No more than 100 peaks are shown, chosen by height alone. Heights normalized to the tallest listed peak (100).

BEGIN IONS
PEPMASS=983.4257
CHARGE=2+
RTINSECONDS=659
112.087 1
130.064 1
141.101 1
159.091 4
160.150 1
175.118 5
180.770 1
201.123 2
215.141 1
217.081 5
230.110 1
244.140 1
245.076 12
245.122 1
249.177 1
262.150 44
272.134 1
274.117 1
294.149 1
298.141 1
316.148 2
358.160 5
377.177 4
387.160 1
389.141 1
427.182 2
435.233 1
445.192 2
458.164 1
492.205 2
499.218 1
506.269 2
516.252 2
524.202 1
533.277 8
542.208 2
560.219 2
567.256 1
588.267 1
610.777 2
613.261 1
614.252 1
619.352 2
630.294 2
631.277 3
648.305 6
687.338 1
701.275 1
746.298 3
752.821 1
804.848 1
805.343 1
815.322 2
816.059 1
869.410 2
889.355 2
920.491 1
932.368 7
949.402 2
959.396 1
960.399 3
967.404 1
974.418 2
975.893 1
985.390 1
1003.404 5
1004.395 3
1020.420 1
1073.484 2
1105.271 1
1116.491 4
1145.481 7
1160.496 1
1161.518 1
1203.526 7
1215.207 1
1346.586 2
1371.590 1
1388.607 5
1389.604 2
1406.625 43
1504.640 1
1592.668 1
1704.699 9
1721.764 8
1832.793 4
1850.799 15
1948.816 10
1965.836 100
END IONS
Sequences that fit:
- DELSDWSLAGEDDRDSR	0.99
PTMs: none; Chemical formula: C79H120N24O35; Precursor error: +1.0 ppm; Bonds covered: 14 of 16
Peak labels: 112.087 Imm-R-NH3, 159.091 Imm-W, 175.118 y1, 201.123 internal LS, 217.081 a2, 244.140 y2-H2O, 245.076 b2, 245.122 y2-NH3, 262.150 y2, 272.134 internal DR, 274.117 internal WS, 298.141 internal LSD-H2O, 316.148 internal LSD, 358.160 b3, 377.177 y3, 387.160 internal DDR, 427.182 b4-H2O, 445.192 b4, 516.252 y4-NH3, 533.277 y4, 542.208 b5-H2O, 560.219 b5, 567.256 y10++, 610.777 y11++, 630.294 y5-H2O, 631.277 y5-NH3, 648.305 y5, 746.298 b6, 752.821 y13-NH3++, 804.848 y14++, 805.343 y14++ isotope, 815.322 b7-H2O, 932.368 y8-NH3, 949.402 y8, 974.418 precursor-H2O++, 1003.404 y9-NH3, 1116.491 y10-NH3, 1203.526 b11, 1388.607 y12-H2O, 1389.604 y12-H2O isotope, 1406.625 y12, 1504.640 y13-NH3, 1704.699 b15, 1721.764 y15, 1832.793 y16-H2O, 1850.799 y16, 1965.836 precursor

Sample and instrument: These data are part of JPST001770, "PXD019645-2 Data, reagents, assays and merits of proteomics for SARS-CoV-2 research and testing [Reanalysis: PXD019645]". The protease here was trypsin. Data acquired on Orbitrap Fusion Lumos.